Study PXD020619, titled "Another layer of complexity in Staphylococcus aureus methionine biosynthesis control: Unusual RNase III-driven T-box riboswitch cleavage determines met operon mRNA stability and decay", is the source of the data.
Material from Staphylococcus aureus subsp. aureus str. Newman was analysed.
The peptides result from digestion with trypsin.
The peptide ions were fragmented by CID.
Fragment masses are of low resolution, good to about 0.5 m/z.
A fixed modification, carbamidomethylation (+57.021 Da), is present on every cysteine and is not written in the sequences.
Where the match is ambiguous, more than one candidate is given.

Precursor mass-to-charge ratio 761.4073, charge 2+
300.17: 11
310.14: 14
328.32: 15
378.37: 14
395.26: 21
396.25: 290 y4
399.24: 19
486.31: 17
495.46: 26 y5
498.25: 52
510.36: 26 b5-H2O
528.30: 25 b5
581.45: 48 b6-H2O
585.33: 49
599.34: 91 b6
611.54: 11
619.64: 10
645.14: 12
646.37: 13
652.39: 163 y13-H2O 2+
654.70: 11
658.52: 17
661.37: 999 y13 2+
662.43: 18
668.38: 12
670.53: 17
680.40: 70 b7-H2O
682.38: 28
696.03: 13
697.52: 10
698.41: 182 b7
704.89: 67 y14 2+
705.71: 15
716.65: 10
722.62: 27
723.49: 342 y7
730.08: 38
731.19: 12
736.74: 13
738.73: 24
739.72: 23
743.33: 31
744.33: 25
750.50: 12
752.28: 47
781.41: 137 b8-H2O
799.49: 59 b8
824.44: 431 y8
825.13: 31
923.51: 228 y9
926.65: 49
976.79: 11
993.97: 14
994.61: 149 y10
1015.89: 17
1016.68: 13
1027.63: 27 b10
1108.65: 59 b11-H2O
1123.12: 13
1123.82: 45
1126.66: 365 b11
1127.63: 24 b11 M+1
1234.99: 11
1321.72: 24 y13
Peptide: ISPTEAVTPMVPSGK[Label:13C(6)15N(2)]
Match probability: 0.99
Mods: a heavy SILAC label on K15
Error: +0.0 ppm
Matched intensity: 82%
Backbone bonds with an ion: 8 of 14
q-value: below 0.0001
Protein: Acetolactate synthase (ilvB, A0A0H3K9N7)
Position in protein: 567-581
Species: Staphylococcus aureus
Observed mass: 1520.800 Da